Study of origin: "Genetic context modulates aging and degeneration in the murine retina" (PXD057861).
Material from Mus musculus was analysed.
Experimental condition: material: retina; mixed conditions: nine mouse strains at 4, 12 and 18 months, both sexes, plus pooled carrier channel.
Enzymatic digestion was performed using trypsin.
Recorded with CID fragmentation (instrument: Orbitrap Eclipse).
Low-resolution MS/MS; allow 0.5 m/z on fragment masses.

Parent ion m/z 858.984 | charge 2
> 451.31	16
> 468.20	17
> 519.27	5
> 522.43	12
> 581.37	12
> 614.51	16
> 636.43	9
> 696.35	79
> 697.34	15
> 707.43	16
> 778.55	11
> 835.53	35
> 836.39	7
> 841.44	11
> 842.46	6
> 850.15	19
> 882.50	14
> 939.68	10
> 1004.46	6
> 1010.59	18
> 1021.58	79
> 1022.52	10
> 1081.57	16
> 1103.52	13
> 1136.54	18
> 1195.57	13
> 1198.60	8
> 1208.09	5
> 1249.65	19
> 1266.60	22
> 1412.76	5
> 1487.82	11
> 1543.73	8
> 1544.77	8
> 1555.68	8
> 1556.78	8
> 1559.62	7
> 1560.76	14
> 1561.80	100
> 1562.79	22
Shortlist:
1. (tmtpro)-YLDWGAANAK(tmtpro) (prob. 99%)
Mods: a TMTpro tag on the N-terminus and a TMTpro tag on K10
Share of listed intensity explained: 64%
Cleavages seen: 9 of 9
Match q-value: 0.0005
Protein's organism: Mus musculus
Fragment matches: [(696.35, "b3"), (1021.58, "y7"), (835.53, "y6"), (1266.60, "b9"), (850.15, "p-H2O^2"), (1249.65, "y9"), (1010.59, "b6"), (1136.54, "y8"), (468.20, "b1"), (1081.57, "b7"), (707.43, "y4"), (451.31, "y1"), (697.34, "b3+i"), (882.50, "b4"), (1195.57, "b8"), (581.37, "b2"), (522.43, "y2"), (778.55, "y5"), (1022.52, "y7+i"), (636.43, "y3"), (836.39, "y6+i"), (1004.46, "y7-NH3")]